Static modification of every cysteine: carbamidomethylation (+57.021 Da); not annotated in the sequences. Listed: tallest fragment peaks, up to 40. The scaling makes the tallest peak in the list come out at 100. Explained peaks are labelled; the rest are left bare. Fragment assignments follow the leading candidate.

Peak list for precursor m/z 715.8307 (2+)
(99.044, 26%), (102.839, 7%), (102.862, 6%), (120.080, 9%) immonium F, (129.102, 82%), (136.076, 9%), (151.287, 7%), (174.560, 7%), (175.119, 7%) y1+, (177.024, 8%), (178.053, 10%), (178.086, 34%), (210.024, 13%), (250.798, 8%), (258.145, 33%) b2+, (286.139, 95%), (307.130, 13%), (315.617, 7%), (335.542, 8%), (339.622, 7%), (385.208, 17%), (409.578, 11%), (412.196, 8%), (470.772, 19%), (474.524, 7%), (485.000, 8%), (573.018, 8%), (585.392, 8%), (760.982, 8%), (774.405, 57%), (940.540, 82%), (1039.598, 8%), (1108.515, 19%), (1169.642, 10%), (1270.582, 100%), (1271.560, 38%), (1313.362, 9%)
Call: KESEMM(+15.99)RFSNR
Probability: 0.30
Other contenders: KESEM(+15.99)MRFSNR (prob. 0.30)
Positional isomers that this scan does not fully resolve.
Observed mass: 1429.647 Da

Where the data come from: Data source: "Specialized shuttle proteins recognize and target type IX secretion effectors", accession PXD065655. Sample from Flavobacterium johnsoniae. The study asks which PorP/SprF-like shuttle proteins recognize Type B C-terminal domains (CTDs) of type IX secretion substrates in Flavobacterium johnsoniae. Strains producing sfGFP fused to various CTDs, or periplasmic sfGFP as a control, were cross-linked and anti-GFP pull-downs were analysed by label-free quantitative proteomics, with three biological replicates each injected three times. Recorded for this sample: strain: CJ1827 (streptomycin-resistant derivative of ATCC 17061); material: cell lysate; medium: Casitone Yeast Extract (CYE); extract: anti-GFP co-immunoprecipitation after DSSO cross-linking. Protease used: trypsin. The mass spectrometer used for acquisition was Q Exactive Plus. Peaks come from MaxQuant's processed lists, in which most multiply charged fragments are given as 1+.